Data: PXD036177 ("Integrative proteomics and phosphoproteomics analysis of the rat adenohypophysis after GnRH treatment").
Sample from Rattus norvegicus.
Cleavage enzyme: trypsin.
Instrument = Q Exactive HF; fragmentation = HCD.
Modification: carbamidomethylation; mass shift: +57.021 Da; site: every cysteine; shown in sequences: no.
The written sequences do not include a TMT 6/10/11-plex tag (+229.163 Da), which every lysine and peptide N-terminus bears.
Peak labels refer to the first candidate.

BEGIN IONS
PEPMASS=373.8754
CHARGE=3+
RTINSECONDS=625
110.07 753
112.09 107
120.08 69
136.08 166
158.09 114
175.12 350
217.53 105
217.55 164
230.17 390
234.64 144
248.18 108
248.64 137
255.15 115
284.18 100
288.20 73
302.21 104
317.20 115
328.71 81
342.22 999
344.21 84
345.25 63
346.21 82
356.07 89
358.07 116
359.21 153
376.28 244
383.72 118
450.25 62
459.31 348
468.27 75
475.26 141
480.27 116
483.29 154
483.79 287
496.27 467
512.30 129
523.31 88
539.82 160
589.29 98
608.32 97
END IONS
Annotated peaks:
- y1, 175.12
- y2, 288.20
- y4, 512.30
- b1, 317.20
- b2, 480.27
- b3, 608.32
- y1-NH3, 158.09
- immonium H, 110.07
- immonium R-NH3, 112.09
- immonium Y, 136.08
- cleaved tag, 230.17
Call: SYQHSLR - high
Modifications: only the fixed ones
Formula: C46[13C]4H79N14[15N]O14
Monoisotopic mass: 1118.6035 Da
Mass error: +0.7 ppm
Matched intensity: 33%
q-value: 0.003
Protein match: Laminin subunit gamma 2 (Lamc2, F1LRH4)
Residues: 901-907
Organism: Rattus norvegicus
Observed mass: 1118.604 Da